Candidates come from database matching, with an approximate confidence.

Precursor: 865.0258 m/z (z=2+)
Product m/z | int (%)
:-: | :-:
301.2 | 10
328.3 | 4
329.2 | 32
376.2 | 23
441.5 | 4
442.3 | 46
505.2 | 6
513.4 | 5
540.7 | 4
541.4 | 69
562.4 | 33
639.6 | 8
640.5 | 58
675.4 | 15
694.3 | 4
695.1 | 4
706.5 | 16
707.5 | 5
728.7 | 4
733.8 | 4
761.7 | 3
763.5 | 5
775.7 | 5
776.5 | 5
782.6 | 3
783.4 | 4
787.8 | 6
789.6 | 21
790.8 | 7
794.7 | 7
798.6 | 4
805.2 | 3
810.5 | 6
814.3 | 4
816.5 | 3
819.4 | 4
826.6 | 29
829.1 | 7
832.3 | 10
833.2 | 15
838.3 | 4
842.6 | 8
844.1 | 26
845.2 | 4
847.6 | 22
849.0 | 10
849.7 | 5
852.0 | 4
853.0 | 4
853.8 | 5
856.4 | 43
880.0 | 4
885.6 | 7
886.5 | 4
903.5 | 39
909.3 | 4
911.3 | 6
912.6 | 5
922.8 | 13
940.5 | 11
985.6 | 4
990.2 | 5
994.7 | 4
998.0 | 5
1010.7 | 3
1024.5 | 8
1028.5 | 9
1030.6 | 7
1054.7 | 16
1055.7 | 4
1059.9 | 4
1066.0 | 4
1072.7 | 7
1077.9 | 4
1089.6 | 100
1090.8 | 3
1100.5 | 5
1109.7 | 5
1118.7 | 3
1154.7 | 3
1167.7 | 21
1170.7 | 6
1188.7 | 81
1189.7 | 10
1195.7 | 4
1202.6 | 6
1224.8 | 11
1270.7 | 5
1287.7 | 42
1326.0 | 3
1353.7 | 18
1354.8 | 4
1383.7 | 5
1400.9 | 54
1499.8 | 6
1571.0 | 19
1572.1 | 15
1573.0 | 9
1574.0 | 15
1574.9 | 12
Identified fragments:
| m/z | ion |
|---|---|
| 376.2 | y1 +K(tmt) |
| 505.2 | y2 +E |
| 562.4 | y3 +G |
| 675.4 | y4 +I |
| 789.6 | y5 +N |
| 903.5 | y6 +N |
| 1089.6 | y7 +W |
| 1188.7 | y8 +V |
| 1287.7 | y9 +V |
| 1400.9 | y10 +I |
| 329.2 | b1 +(tmt)-V |
| 442.3 | b2 +I |
| 541.4 | b3 +V |
| 640.5 | b4 +V |
| 826.6 | b5 +W |
| 940.5 | b6 +N |
| 1054.7 | b7 +N |
| 1167.7 | b8 +I |
| 1224.8 | b9 +G |
| 1353.7 | b10 +E |
| 885.6 | y6-H2O |
| 1170.7 | y8-H2O |
| 1270.7 | y9-NH3 |
| 1383.7 | y10-NH3 |
| 301.2 | a1 |
| 513.4 | a3 |
| 912.6 | a6 |
| 856.4 | precursor-H2O(2+) |
| 790.8 | y5 iso1 |
| 1055.7 | b7 iso1 |
| 1090.8 | y7 iso1 |
| 1189.7 | y8 iso1 |
| 1354.8 | b10 iso1 |
Peptide matches:
1. (tmt)-VIVVWNNIGEK(tmt) - 99%
Mods: a TMT 6/10/11-plex tag on the N-terminus and a TMT 6/10/11-plex tag on K11; Elemental formula: C75[13C]8H135N17[15N]2O20; Calculated monoisotopic mass: 1728.0340 Da; Mass error: +1.8 ppm; Matched intensity: 65%; Backbone bonds with an ion: 10 of 10; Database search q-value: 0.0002; Protein match: Exostosin-like 2 (EXTL2, Q9UBQ6); Organism: Homo sapiens; Measured neutral mass: 1728.037 Da; Order not fixed by the main ion series: none

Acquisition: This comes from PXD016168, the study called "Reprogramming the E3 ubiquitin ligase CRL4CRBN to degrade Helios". In terms of species, the sample is from Homo sapiens. Conditions of this sample: run type: fraction series; strain: Jurkat; material: cells; health: T-cell acute lymphoblastic leukemia cell line; time: 4 hours; tmt channels: vehicle (DMSO) x3, ALV1 1 µM, ALV2 1 µM; fraction: 7. The proteins were cleaved with trypsin. Fragmentation: CID; instrument: Orbitrap Fusion Lumos. MS2 resolution: low (0.5 m/z tolerance).